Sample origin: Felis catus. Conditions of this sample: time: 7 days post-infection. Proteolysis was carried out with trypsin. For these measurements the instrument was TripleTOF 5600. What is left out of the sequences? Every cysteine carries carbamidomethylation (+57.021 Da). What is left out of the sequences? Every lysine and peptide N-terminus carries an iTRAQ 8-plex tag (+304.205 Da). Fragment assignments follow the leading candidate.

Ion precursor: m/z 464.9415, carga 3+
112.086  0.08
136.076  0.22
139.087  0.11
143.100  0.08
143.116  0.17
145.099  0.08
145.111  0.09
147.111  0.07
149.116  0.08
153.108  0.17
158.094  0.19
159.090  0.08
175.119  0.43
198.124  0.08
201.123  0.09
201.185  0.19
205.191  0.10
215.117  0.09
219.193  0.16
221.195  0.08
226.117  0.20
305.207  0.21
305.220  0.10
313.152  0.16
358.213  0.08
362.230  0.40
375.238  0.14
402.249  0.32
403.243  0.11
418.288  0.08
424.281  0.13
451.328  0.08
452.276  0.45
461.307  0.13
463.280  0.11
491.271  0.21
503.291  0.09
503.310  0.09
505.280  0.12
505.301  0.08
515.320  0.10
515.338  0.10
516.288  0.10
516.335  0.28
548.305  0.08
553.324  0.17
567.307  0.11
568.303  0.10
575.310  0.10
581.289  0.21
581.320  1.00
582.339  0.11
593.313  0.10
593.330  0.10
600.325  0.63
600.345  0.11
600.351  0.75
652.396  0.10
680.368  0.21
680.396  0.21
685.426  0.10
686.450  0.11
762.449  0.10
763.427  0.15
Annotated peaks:
mz,ion
175.119,y1+ +R
375.238,y3+ +SI
503.291,y4+ +Q
600.345,y5+ +P
452.276,b1+ +F
581.320,b2+ +E
680.396,b3+ +V
158.094,y1-NH3+
358.213,y3-NH3+
582.339,y5-H2O+
424.281,a1+
553.324,a2+
652.396,a3+
313.152,int(PQS)
112.086,immonium R-NH3
Top hit: FEVIPQSIR, confident
Mods: only the fixed ones
Chemical formula: C57[13C]7H105N16[15N]O17
Monoisotopic mass: 1391.8080 Da
Explained intensity: 31%
Backbone bonds with an ion: 7 of 8
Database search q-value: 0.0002
From protein: Transmembrane 9 superfamily member (TM9SF4, A0ABI7ZKG9)
Position in protein: 307-315
Protein's organism: Felis catus
Measured neutral mass: 1391.803 Da